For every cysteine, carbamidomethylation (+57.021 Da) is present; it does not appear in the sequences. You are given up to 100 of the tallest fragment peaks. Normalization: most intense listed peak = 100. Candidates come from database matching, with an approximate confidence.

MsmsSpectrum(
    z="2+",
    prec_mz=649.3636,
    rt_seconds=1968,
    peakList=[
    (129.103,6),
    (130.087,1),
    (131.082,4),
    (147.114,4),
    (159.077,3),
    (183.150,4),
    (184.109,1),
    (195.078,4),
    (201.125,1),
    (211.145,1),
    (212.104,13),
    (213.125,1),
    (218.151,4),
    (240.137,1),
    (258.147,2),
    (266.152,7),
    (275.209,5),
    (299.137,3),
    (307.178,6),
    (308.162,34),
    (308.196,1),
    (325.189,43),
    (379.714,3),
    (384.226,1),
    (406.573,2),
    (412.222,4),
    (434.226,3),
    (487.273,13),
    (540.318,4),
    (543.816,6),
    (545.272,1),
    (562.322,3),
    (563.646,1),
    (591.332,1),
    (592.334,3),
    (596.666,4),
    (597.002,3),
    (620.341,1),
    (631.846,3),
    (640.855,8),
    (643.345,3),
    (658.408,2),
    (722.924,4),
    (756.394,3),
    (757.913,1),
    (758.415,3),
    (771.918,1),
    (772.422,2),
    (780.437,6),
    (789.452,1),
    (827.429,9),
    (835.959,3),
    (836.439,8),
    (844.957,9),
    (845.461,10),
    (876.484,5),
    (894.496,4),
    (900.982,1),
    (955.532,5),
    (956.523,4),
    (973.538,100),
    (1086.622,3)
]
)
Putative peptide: NPIPSNLKSEAK (confidence 0.99)
PTMs: none
Calculated mass: 1296.7038 Da
Mass error: +6.8 ppm
Backbone bonds with an ion: 8 of 11
Species: Homo sapiens
Precursor neutral mass: 1296.713 Da
Stretches of unproven order: N1-P2, N6-L7, S9-E10
Peak identities: 129.103: y1-H2O, 130.087: y1-NH3, 147.114: y1, 183.150: internal PI-CO, 184.109: a2, 195.078: b2-NH3, 201.125: y2-NH3, 211.145: internal PI, 212.104: b2, 218.151: y2, 299.137: internal PSN, 307.178: b3-H2O, 308.162: b3-NH3, 308.196: internal PIP, 325.189: b3, 412.222: internal IPSN, 434.226: y4, 487.273: y9 2+, 540.318: internal PSNLK, 543.816: y10 2+, 562.322: y5, 640.855: p-NH3 2+, 772.422: y7-NH3, 789.452: y7, 876.484: y8, 955.532: y9-H2O, 973.538: y9, 1086.622: y10

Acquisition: The sample was sourced from Homo sapiens. Ions fragmented via HCD.